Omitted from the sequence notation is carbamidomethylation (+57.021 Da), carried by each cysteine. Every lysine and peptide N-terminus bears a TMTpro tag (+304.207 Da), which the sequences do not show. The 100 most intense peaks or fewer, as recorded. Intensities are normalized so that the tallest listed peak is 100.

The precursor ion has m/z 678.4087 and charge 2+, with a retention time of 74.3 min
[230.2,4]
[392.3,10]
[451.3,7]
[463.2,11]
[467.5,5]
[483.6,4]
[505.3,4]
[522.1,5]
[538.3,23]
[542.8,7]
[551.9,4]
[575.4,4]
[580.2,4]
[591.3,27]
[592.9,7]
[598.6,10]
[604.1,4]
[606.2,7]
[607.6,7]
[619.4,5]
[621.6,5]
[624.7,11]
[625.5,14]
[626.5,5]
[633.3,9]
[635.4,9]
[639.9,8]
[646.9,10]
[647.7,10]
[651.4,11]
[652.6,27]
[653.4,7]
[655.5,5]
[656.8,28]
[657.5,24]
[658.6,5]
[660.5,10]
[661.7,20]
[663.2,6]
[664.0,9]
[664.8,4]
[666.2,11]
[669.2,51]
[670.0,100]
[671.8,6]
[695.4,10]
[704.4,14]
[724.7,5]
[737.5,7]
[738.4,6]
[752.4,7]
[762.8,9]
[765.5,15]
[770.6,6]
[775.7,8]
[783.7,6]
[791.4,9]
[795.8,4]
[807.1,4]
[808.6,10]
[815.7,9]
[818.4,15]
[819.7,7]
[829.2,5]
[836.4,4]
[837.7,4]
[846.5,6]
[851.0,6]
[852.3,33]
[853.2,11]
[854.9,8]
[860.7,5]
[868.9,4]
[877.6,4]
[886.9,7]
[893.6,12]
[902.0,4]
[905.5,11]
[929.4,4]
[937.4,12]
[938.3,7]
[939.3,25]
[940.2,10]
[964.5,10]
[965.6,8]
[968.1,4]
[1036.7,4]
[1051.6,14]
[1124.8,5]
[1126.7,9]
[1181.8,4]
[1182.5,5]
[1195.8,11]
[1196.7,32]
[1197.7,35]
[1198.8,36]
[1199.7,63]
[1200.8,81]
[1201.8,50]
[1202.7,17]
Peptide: SAQLNSK - 99%
Mods: only the fixed ones; Molecular formula: C46[13C]14H104N12[15N]4O18; Theoretical neutral mass: 1354.8066 Da; Mass error: -2.7 ppm; Explained intensity: 17%; Residues whose order the peaks leave open: none
Marked peaks: 392.3 = b(1) | 451.3 = y(1) | 463.2 = b(2) | 538.3 = y(2) | 591.3 = b(3) | 635.4 = y(3)-NH3 | 669.2 = precursor-H2O²⁺ | 704.4 = b(4) | 765.5 = y(4) | 818.4 = b(5) | 893.6 = y(5) | 905.5 = b(6) | 964.5 = y(6)

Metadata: Organism: Homo sapiens. Sample details: strain: HEK293A; material: cells; extract: streptavidin pulldown of biotinylated proteins; multiplexed conditions: Galphaq(Q209L)-TurboID, Galphaq(wild type)-TurboID, TurboID-CaaX control. Proteins were subjected to digestion with trypsin. Mass spectrometer: Orbitrap Fusion. Fragmentation method: CID. Fragments were measured at unit resolution, so match them within 0.5 m/z.